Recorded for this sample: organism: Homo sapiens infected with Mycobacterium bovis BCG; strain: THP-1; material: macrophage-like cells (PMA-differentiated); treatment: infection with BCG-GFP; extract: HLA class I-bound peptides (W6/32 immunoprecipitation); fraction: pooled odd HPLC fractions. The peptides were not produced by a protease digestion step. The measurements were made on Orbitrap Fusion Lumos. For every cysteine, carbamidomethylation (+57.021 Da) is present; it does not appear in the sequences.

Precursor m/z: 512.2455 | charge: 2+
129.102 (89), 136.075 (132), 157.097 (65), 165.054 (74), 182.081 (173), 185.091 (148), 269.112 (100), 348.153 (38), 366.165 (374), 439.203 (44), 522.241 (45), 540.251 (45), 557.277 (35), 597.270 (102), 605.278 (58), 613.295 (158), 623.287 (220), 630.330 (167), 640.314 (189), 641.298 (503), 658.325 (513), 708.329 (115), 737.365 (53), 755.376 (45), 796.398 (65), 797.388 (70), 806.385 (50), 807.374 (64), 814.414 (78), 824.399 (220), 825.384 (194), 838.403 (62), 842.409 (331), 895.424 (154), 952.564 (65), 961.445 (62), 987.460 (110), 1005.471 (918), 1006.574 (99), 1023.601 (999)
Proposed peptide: QGNRTTPSY (almost certain, 99%)
PTMs: none; Elemental formula: C42H66N14O16; Calculated monoisotopic mass: 1022.4781 Da; Bond coverage: 6 of 8; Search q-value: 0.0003; Measured neutral mass: 1022.476 Da; Order taken from the database: N3-T5
Annotation:
- 182.081: y(1)
- 269.112: y(2)
- 366.165: y(3)
- 838.403: y(7)
- 895.424: y(8)
- 557.277: b(5)
- 658.325: b(6)
- 755.376: b(7)
- 842.409: b(8)
- 348.153: y(3)-H2O
- 439.203: b(4)-NH3
- 540.251: b(5)-NH3
- 640.314: b(6)-H2O
- 641.298: b(6)-NH3
- 737.365: b(7)-H2O
- 824.399: b(8)-H2O
- 825.384: b(8)-NH3
- 630.330: a(6)
- 814.414: a(8)
- 157.097: internal PS-CO
- 185.091: internal PS
- 136.075: imm(Y)